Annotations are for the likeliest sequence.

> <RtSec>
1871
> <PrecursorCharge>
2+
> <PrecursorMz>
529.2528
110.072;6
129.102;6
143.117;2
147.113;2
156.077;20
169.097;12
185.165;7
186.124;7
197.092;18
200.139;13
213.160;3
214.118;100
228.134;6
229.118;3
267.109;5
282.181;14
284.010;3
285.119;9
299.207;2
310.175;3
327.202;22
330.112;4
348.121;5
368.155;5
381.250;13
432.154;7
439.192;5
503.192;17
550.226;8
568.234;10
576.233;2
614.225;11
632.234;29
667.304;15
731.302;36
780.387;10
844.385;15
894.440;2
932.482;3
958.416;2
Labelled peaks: y1 156.077; y2 285.119; y3 432.154; y4 503.192; y5 632.234; y6 731.302; y7 844.385; b2 214.118; b3 327.202; y2-H2O 267.109; y3-CH4SO 368.155; y4-CH4SO 439.192; y5-CH4SO 568.234; y5-H2O 614.225; y6-CH4SO 667.304; y7-CH4SO 780.387; b2-NH3 197.092; b3-NH3 310.175; a2 186.124; a3 299.207; IV-CO internal 185.165; NI-CO internal 200.139; IV internal 213.160; NI internal 228.134; VE internal 229.118; EAM(ox)-H2O internal 330.112; EAM(ox) internal 348.121; H immonium 110.072
Rank 1: VNIVEAM(ox)EH
Confidence: confident
Mods: oxidation on M7 | Elemental formula: C44H72N12O16S | Precursor error: +0.0 ppm | Share of listed intensity explained: 85% | Bond coverage: 7 of 8 | Measured neutral mass: 1056.491 Da | Order not shown by the fragments: V1-N2

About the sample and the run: Origin (species): Homo sapiens. Ions fragmented via HCD.